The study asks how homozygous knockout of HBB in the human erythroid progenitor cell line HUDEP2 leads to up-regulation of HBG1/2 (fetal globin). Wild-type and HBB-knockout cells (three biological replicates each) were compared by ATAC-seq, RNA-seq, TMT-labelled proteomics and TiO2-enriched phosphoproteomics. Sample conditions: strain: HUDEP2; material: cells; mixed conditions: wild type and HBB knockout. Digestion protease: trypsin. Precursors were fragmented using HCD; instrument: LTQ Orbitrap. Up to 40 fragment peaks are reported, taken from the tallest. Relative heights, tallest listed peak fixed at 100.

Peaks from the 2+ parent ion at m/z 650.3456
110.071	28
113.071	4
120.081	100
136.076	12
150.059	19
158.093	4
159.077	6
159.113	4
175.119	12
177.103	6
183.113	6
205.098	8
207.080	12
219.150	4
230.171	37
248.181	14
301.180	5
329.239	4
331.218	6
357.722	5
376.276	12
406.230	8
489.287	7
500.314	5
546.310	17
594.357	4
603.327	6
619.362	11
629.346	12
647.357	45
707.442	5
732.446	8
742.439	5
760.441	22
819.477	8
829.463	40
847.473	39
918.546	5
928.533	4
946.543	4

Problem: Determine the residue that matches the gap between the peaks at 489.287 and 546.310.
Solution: Subtraction gives 57.023, which matches the residue mass of glycine (G) (57.021).

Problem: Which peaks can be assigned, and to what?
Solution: 120.081 F immonium | 150.059 y1 | 159.077 int GT | 177.103 int FG-CO | 205.098 int FG | 207.080 y2 | 230.171 tag ion | 331.218 b1 | 489.287 b3 | 546.310 b4 | 619.362 a5 | 629.346 b5-H2O | 647.357 b5 | 732.446 a6 | 760.441 b6 | 819.477 a7 | 829.463 b7-H2O | 847.473 b7 | 918.546 a8 | 928.533 b8-H2O | 946.543 b8

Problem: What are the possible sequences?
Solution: (+229.16)-TGTGTLSVFGM
How sure: confident, 99%

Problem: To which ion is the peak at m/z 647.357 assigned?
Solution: The peak at m/z 647.357 is the ion b5, which here means the first 5 residues (TGTGT), charge 1+.

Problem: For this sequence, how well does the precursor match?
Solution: The m/z calculates to 650.3444, so the error is +1.8 ppm.